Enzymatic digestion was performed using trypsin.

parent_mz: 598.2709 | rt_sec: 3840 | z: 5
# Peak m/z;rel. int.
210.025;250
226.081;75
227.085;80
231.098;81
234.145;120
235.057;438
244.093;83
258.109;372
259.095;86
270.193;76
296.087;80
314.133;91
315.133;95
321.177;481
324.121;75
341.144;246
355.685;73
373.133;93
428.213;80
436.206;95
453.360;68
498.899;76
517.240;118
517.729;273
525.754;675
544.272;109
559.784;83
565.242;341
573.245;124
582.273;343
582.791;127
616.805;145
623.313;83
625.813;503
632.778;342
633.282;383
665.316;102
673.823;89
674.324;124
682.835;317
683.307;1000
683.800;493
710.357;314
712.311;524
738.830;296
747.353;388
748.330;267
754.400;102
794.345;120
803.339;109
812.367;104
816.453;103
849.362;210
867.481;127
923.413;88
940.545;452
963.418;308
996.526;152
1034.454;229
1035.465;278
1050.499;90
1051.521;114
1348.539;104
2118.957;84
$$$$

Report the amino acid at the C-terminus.
Lysine (K)

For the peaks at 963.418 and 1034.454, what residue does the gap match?
Observed 71.036, residue mass 71.037, matched to alanine (A).

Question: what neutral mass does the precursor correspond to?
From (m/z − 1.00728) × 5 we get 2986.318 Da.

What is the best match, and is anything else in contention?
KTQQHSPQDLSNEETTEANHFEDSSK
Reliability: confident

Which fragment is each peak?
int ET	231.098
y2	234.145
int QD	244.093
int EE	259.095
int EAN	315.133
y3	321.177
int PQD	341.144
b6²⁺	355.685
y4	436.206
b9-NH3²⁺	517.240
y9²⁺	517.729
b9²⁺	525.754
y5	565.242
y10-H2O²⁺	573.245
b11-H2O²⁺	616.805
b11²⁺	625.813
y11²⁺	632.778
y11²⁺ iso1	633.282
b12-H2O²⁺	673.823
b12-NH3²⁺	674.324
b12²⁺	682.835
y12²⁺	683.307
b6	710.357
y6	712.311
b13-NH3²⁺	738.830
b13²⁺	747.353
y14-H2O²⁺	803.339
y7	849.362
y8	963.418
y9	1034.454
y9 iso1	1035.465
b9	1050.499